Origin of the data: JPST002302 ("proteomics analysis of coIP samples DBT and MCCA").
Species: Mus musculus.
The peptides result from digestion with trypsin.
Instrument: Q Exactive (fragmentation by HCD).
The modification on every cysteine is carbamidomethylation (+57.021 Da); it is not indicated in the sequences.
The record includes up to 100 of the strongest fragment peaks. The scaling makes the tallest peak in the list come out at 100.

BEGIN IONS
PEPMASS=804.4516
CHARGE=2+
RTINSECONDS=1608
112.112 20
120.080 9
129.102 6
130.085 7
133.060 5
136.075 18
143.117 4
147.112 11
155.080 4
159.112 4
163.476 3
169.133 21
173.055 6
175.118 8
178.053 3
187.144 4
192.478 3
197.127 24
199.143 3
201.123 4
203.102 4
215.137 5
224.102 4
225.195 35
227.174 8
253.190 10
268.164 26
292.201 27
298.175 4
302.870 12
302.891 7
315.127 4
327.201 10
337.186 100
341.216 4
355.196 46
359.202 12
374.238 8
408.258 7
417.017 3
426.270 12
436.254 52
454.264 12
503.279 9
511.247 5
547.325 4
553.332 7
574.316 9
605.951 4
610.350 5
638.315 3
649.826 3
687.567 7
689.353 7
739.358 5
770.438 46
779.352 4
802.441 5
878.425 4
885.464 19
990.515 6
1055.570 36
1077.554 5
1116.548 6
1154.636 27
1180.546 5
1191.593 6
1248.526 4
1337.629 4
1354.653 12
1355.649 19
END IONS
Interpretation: [+26.0157]-LGASVVGIDPVAENIK
ID confidence: 0.90
PTMs: an acetaldehyde adduct on the N-terminus
Monoisotopic mass: 1606.8930 Da
Error: -2.7 ppm
Explained intensity: 62%
Backbone bonds with an ion: 12 of 15
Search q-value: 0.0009
Neutral mass: 1606.889 Da
Residues the ladder does not order: L1-G2, P10-V11, N14-I15
Ions assigned: 112.112 (a1), 129.102 (y1-H2O), 130.085 (y1-NH3), 147.112 (y1), 169.133 (a2), 197.127 (b2), 199.143 (int. VV), 268.164 (b3), 315.127 (int. AEN), 327.201 (a4), 337.186 (b4-H2O), 355.196 (b4), 374.238 (y3), 426.270 (a5), 436.254 (b5-H2O), 454.264 (b5), 503.279 (y4), 511.247 (int. PVAEN), 553.332 (b6), 574.316 (y5), 610.350 (b7), 770.438 (y7), 885.464 (y8), 1055.570 (y10), 1154.636 (y11)